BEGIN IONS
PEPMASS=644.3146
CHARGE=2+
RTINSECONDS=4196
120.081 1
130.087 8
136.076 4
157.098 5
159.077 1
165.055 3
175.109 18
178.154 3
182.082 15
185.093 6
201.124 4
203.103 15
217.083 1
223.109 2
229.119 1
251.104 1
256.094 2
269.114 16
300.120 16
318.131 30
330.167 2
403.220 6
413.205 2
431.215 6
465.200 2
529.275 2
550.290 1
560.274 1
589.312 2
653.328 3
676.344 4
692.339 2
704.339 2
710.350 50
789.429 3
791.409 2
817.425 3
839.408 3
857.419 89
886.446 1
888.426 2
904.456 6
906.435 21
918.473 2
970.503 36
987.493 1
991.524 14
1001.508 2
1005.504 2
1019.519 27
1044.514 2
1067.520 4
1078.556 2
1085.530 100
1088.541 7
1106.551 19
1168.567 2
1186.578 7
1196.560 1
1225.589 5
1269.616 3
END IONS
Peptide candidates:
1. TTDLFGRDLSY, firm, 99%
Calculated monoisotopic mass: 1286.6143 Da
Error: +0.3 ppm
Intensity explained: 89%
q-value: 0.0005
Protein match: Heterogeneous nuclear ribonucleoprotein F (HNRNPF, P52597)
Residues: 256-266
Neutral mass: 1286.615 Da
Order not fixed by the main ion series: none
Ions assigned: 1085.530: y9, 857.419: y7, 710.350: y6, 970.503: y8, 318.131: b3, 1019.519: b9, 906.435: b8, 1106.551: b10, 175.109: a2, 300.120: b3-H2O, 269.114: y2, 203.103: b2, 182.082: y1, 991.524: a9, 1186.578: y10, 1088.541: b10-H2O, 431.215: b4, 403.220: a4, 185.093: b2-H2O, 1067.520: y9-H2O, 136.076: imm(Y), 201.124: LS internal, 653.328: y5, 839.408: y7-H2O, 1078.556: a10, 1168.567: y10-H2O, 413.205: b4-H2O, 1001.508: b9-H2O, 888.426: b8-H2O, 692.339: y6-H2O, 330.167: TDL internal, 791.409: b7, 120.081: imm(F), 229.119: DL internal, 217.083: TD internal, 251.104: y2-H2O, 560.274: b5-H2O

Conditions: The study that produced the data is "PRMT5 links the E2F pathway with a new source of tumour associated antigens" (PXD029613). Species sampled: Homo sapiens. Sample conditions: strain: HCT116; material: colon cancer cells. No protease step here; the peptides were measured undigested. Source instrument: Orbitrap Fusion Lumos.